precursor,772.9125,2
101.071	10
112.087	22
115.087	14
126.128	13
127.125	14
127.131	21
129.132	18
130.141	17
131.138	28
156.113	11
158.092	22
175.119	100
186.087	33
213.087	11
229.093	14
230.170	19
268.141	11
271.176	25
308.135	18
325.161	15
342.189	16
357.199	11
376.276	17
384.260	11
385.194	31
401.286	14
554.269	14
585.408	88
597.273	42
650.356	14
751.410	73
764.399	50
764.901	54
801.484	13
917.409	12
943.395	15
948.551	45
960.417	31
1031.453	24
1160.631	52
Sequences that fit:
1. [+43.0058]-GQRPDFTDAIILR (99%)
Modifications: carbamylation on the N-terminus | Chemical formula: C67H109N21O21 | Calculated monoisotopic mass: 1543.8107 Da | Mass error: -0.2 ppm | Share of listed intensity explained: 66% | Bond coverage: 8 of 12 | Protein match: Developmentally-regulated GTP-binding protein 2 (DRG2, P55039) | Taxon: Homo sapiens
Marked peaks: 175.119: y1 | 585.408: y5 | 764.901: p-NH3²⁺+i | 1160.631: y10 | 764.399: p-NH3²⁺ | 948.551: y8 | 597.273: b5 | 960.417: b8 | 385.194: b3 | 271.176: y2-NH3 | 1031.453: b9 | 158.092: y1-NH3 | 112.087: immonium R-NH3 | 943.395: b8-NH3 | 229.093: b2 | 401.286: y3 | 650.356: y11-NH3²⁺ | 801.484: y7 | 357.199: a3 | 213.087: int. PD | 384.260: y3-NH3 | 101.071: immonium Q

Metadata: Taxonomy: Homo sapiens. Enzymatic digestion was performed using trypsin. Ions fragmented via HCD.